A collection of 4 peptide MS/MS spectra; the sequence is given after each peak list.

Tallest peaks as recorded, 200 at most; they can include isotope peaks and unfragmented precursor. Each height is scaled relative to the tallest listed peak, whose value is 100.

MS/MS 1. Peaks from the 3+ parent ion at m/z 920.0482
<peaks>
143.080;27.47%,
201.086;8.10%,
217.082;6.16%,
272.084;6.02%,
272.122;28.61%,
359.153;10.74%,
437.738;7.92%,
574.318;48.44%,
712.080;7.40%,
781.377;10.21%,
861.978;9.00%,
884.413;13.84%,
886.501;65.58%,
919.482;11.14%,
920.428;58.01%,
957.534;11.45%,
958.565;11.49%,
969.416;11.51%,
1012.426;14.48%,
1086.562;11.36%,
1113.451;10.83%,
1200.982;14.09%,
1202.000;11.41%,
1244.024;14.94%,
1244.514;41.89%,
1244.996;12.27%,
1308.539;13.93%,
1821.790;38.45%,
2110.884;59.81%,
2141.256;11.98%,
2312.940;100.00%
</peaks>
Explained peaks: 143.080 b2+; 201.086 internal-AE; 217.082 internal-ES; 272.122 b3+; 359.153 b4+; 574.318 y6+; 886.501 y9+; 957.534 y10+; 1012.426 y20++; 1086.562 y11+; 1113.451 y22++; 1244.024 y25++; 1308.539 y26++; 1821.790 y18+; 2110.884 y21+; 2312.940 y23+
Assignment: AAESSSDSSDSDSSEDDEAPSKPAGTTK (90%)
PTMs: none; Error: +0.3 ppm; Cleavages seen: 12 of 27; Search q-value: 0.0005

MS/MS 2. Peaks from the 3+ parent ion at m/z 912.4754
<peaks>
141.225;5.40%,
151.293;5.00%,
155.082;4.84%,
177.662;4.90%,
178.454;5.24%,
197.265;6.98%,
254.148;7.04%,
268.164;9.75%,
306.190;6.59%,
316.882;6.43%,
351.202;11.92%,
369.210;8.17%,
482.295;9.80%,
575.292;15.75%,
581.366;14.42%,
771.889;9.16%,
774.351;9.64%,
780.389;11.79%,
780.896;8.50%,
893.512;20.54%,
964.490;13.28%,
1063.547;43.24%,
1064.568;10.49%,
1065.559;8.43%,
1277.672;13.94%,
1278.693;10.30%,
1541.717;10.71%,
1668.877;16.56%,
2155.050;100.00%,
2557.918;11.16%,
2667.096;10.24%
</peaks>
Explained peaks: 155.082 internal-PG; 254.148 b3+; 268.164 internal-PGL; 351.202 y3+; 369.210 internal-PGLT; 482.295 internal-PGLTL; 575.292 y5+; 581.366 b6+; 893.512 b10+; 964.490 y8+; 1063.547 y9+; 1277.672 y11+; 2155.050 y20+
Assignment: VPGLTLPSGAFSDCLTIVEFLHSFGK (90%)
PTMs: none; Error: +0.1 ppm; Cleavages seen: 8 of 25; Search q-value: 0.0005

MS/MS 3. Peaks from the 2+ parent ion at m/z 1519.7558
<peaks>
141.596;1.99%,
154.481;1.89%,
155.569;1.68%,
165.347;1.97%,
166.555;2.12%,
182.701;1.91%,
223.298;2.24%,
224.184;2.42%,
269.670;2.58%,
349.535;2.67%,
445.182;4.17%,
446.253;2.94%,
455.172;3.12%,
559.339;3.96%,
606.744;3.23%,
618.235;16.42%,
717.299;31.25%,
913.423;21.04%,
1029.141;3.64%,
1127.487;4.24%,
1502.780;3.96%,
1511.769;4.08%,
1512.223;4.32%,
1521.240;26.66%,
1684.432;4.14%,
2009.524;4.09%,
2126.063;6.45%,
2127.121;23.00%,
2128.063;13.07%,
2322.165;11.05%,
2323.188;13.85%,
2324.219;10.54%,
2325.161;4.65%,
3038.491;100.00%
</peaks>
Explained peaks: 446.253 y4+; 455.172 b4+; 559.339 y5+; 618.235 b5+; 717.299 b6+; 913.423 b8+; 1127.487 b21++; 2126.063 y20+; 2322.165 y22+; 2323.188 y22+ isotope; 3038.491 precursor+
Assignment: MADHYVPVPGGPNNNNYANVELILDIAK (90%)
PTMs: none; Error: +0.1 ppm; Cleavages seen: 7 of 27; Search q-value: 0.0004

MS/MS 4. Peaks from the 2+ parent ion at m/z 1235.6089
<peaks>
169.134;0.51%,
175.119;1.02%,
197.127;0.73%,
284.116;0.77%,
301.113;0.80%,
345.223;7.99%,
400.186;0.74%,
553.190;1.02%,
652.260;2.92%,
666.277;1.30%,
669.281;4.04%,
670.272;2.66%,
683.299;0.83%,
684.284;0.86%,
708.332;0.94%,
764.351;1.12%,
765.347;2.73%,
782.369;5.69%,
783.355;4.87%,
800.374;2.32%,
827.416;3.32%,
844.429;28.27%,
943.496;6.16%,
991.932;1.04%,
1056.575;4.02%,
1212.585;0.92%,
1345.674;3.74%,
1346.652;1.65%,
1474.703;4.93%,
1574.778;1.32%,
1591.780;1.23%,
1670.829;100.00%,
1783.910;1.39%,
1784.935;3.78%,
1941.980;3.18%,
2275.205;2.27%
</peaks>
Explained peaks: 169.134 internal-PV-CO; 175.119 y1+; 197.127 internal-PV; 301.113 internal-ENG; 345.223 y3+; 400.186 b4+; 669.281 b7-H2O+; 670.272 b7-NH3+; 782.369 b8-H2O+; 783.355 b8-NH3+; 800.374 b8+; 844.429 y7+; 943.496 y8+; 1056.575 y9+; 1212.585 b12+; 1345.674 y12+; 1474.703 y13+; 1670.829 y15+; 1783.910 y16+; 1941.980 y18+
Assignment: VENGEGTIPVESSDIVPTWDGIR (90%)
PTMs: none; Error: +0.4 ppm; Cleavages seen: 12 of 22; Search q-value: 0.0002

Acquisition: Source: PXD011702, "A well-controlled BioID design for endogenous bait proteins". The sample under study is from Homo sapiens. HCT116 cells, doxorubicin 1 µM and biotin 50 µM for 24 h, RIPA lysis, streptavidin bead enrichment of biotinylated proteins, on-bead trypsin digestion, label-free LC-MS/MS on Q Exactive (HCD). Proteolytic enzyme: trypsin. Instrument = Q Exactive. Note that fragments of known charge are reported as if singly charged.